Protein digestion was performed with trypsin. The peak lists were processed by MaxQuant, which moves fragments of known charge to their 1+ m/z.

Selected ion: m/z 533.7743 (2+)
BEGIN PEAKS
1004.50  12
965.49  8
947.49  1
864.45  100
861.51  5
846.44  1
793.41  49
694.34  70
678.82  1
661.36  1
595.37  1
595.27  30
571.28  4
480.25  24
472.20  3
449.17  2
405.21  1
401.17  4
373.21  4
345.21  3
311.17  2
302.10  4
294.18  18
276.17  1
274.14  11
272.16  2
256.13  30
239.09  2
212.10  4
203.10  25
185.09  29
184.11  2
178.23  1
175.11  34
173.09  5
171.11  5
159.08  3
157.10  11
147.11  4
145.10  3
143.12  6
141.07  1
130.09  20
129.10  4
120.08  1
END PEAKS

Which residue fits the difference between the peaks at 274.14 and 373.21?
Delta = 99.07; match: valine (V) (residue mass 99.07).

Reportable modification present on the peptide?
Yes; deamidation on N6.

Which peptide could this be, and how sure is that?
TTAVVN[+0.9840]GEFK [0.99]

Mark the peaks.
120.08 = Imm-F, 129.10 = y1-H2O+, 130.09 = y1-NH3+, 143.12 = int(AV-CO), 145.10 = int(TA-CO), 147.11 = y1+, 171.11 = int(AV), 173.09 = int(TA), 175.11 = a2+, 185.09 = b2-H2O+, 203.10 = b2+, 256.13 = b3-H2O+, 272.16 = int(TAV), 274.14 = b3+, 276.17 = y2-H2O+, 294.18 = y2+, 302.10 = int(N[+0.9840]GE), 345.21 = a4+, 373.21 = b4+, 401.17 = int(VN[+0.9840]GE), 405.21 = y3-H2O+, 449.17 = int(N[+0.9840]GEF), 480.25 = y4+, 595.27 = y5+, 694.34 = y6+, 793.41 = y7+, 846.44 = y8-H2O+, 864.45 = y8+, 947.49 = y9-H2O+, 965.49 = y9+

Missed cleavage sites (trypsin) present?
No missed cleavages.

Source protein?
thioredoxin-dependent peroxiredoxin (SFRICE_011143, A0A2H1VCM4, Spodoptera frugiperda), residues 112 to 121; number of other genes with the same peptide: 2.

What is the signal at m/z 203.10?
The signal at m/z 203.10 corresponds to b2+, namely the first 2 residues (TT), charge 1+.

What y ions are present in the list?
y1, y2, y4, y5, y6, y7, y8 and y9.